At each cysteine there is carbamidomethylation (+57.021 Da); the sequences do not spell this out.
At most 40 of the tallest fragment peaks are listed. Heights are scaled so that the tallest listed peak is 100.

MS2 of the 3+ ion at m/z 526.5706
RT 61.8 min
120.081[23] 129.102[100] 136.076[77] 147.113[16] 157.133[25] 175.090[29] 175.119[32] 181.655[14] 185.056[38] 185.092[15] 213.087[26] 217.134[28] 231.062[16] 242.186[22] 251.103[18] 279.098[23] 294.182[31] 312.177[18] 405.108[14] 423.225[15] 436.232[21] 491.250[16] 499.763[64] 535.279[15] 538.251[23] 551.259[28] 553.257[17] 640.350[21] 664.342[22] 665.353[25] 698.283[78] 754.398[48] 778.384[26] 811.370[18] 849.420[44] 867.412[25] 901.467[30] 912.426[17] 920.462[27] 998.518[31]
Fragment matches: 175.119 [y1], 312.177 [y2], 640.350 [y5], 754.398 [y6], 901.467 [y7], 998.518 [y8], 499.763 [y8++], 535.279 [y9++], 231.062 [b2], 491.250 [y8-NH3++], 120.081 [immonium F], 136.076 [immonium Y]
Best hit: DDYDAPFNNTIHR [99%]
Mods: none
Calculated mass: 1576.6906 Da
Mass error: -0.4 ppm
Matched intensity: 33%
Protein match: Uncharacterized protein Rv0559c (Rv0559c, P9WKL3)
Protein positions: 26-38
Termini: one end was not made by the enzyme

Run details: Material from Mycobacterium tuberculosis H37Rv was analysed. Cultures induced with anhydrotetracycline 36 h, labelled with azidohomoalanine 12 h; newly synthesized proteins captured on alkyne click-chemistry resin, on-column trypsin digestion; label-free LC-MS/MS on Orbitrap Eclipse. enzyme=trypsin. The instrument in this experiment was Orbitrap Eclipse.